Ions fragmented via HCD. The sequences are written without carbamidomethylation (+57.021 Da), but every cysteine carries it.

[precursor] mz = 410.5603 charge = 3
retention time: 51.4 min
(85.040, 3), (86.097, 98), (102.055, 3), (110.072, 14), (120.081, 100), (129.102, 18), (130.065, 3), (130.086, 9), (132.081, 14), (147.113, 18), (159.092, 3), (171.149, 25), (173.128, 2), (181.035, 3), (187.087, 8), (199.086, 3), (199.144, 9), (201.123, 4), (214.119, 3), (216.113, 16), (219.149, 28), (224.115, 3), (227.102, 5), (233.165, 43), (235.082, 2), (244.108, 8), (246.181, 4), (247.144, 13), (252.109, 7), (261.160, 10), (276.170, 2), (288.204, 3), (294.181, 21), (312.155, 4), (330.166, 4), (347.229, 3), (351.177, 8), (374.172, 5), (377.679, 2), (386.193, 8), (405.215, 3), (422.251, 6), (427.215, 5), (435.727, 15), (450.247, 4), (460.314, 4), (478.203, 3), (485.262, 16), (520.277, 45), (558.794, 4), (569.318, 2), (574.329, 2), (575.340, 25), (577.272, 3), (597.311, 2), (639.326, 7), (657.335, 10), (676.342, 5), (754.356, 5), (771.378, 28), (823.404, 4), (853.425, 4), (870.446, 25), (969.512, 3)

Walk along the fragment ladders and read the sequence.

Precursor m/z 410.5603, charge 3+, neutral mass 1228.659 Da.

The y-ion series, read from the C-terminus, with a start of 19.018 (water plus a proton):
y1 147.113: +128.095 = K
y2 294.181: +147.068 = F
y4 520.277: +226.096 = tentatively E + P, order unknown
y5 657.335: +137.058 = H
y6 771.378: +114.043 = N
y7 870.446: +99.068 = V
y8 969.512: +99.066 = V
MH+ exceeds the last y ion by 260.15, corresponding to tentatively F + L/I, order unknown

Together the steps give (260.15 Da)VVNH(226.096 Da)FK, with each open stretch written as its mass.

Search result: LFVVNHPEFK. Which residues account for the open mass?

LF accounts for the 260.15 gap (calc. 260.152).
PE accounts for the 226.096 gap (calc. 226.095).
Total: 1228.660 Da calculated, 1228.659 Da from the precursor.

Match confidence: 0.99
Interpreted peaks: 147.113 [y1], 294.181 [y2], 520.277 [y4], 657.335 [y5], 771.378 [y6], 386.193 [y6++], 870.446 [y7], 435.727 [y7++], 969.512 [y8], 485.262 [y8++], 558.794 [y9++], 261.160 [b2], 129.102 [y1-H2O], 130.086 [y1-NH3], 276.170 [y2-H2O], 405.215 [y3-H2O], 639.326 [y5-H2O], 754.356 [y6-NH3], 377.679 [y6-NH3++], 853.425 [y7-NH3], 427.215 [y7-NH3++], 233.165 [a2], 171.149 [int VV-CO], 199.144 [int VV], 214.119 [int VN], 219.149 [int FV-CO], 224.115 [int NH-CO], 227.102 [int PE], 247.144 [int FV], 252.109 [int NH], 351.177 [int VNH], 374.172 [int PEF], 450.247 [int VVNH], 478.203 [int NHPE], 86.097 [L/I immonium], 102.055 [E immonium], 110.072 [H immonium], 120.081 [F immonium]